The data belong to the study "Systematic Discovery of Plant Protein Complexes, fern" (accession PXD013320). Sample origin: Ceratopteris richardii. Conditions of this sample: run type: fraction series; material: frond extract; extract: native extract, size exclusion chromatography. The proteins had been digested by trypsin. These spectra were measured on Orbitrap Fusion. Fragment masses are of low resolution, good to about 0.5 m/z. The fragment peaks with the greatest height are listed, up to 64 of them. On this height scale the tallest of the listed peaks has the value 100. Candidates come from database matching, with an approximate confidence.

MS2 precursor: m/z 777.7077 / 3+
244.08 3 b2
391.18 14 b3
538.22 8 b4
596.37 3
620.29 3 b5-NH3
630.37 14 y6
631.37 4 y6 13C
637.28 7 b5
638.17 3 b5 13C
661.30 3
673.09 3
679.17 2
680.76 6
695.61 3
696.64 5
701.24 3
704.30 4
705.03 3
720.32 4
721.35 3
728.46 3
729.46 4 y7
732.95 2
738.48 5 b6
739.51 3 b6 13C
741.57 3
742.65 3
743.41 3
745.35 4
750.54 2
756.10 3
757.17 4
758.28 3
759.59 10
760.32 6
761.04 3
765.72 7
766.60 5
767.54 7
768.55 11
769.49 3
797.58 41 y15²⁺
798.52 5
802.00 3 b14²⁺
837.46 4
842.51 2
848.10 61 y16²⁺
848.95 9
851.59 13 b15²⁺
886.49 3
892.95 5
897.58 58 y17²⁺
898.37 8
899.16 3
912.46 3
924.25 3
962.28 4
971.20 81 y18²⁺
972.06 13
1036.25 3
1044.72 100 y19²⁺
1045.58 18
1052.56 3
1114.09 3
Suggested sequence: NEFFVTGESYAGHYVPAVTSR, probability 0.99
PTMs: none
Calculated mass: 2330.0968 Da
Precursor mass error: +1.9 ppm
Matched intensity: 67%
From protein: Carboxypeptidase (KP509_28G050100, A0A8T2RDB9)
Organism: Ceratopteris richardii
Observed mass: 2330.101 Da